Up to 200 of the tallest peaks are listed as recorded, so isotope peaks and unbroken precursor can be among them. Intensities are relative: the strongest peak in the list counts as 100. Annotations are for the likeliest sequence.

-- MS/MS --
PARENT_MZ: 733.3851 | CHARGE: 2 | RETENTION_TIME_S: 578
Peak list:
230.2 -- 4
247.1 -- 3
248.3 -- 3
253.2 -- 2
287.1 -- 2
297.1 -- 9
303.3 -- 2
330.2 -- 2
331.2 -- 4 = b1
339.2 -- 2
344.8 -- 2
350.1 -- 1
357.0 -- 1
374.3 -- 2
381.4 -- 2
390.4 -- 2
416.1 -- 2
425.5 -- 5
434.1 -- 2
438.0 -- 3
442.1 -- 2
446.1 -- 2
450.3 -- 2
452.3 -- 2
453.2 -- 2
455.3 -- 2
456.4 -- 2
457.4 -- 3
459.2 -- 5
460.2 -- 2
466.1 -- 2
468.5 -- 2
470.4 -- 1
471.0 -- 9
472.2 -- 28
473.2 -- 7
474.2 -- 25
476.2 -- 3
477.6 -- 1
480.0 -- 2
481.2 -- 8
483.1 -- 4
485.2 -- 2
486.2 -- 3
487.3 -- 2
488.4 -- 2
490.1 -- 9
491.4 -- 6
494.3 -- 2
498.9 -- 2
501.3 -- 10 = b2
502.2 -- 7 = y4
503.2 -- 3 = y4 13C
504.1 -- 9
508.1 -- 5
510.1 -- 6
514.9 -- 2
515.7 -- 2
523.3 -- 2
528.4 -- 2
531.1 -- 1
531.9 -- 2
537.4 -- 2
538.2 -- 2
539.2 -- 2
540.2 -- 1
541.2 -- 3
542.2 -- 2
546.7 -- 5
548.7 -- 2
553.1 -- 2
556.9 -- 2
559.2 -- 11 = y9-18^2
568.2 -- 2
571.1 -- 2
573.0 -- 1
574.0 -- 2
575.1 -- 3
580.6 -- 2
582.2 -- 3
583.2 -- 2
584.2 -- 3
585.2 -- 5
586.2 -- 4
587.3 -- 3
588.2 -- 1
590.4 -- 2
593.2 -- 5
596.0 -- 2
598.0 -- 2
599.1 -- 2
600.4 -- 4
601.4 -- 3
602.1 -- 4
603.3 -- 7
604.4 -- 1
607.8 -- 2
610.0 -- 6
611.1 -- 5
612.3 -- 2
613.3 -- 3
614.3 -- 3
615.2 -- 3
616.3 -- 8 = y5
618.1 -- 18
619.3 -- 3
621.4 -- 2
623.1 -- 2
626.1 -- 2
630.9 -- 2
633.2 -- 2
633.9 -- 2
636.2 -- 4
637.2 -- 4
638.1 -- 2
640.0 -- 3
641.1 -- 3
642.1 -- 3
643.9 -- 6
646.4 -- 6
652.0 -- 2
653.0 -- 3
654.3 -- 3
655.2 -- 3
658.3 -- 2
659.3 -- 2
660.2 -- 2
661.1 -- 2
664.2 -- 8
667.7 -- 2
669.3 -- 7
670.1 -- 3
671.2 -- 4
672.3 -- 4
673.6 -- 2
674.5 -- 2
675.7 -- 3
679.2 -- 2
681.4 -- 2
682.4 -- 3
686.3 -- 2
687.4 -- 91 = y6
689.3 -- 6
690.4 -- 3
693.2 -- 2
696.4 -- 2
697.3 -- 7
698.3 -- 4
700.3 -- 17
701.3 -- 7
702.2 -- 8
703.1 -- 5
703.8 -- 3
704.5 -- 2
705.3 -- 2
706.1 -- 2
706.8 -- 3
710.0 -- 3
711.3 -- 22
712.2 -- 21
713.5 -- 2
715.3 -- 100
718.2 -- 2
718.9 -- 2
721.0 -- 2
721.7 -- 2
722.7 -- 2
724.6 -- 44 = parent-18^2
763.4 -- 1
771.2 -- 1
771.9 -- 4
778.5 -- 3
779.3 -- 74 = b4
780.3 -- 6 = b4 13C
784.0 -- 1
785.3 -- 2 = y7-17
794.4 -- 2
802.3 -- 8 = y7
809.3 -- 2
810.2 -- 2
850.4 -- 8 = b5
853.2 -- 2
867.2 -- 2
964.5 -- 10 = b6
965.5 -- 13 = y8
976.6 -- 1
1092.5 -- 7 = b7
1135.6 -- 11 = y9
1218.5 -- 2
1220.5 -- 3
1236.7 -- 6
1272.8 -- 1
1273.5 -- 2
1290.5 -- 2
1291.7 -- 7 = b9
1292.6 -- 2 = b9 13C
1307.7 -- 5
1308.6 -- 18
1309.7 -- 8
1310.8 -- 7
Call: (+229.16)-TK(+42.01)YDANQQAR (prob. 0.99)
Modified residues: a TMT 6/10/11-plex tag on the N-terminus and acetylation on K2 | Monoisotopic mass: 1464.7524 Da | Share of listed intensity explained: 30% | Organism: Homo sapiens | Stretches of unproven order: Q8-A9

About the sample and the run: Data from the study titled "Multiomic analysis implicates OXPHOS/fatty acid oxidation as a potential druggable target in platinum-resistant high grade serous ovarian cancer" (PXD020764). The material is from Homo sapiens. Digestion: trypsin. Mass spectrometer Orbitrap Fusion, fragmentation CID. Fragments were measured at unit resolution, so match them within 0.5 m/z.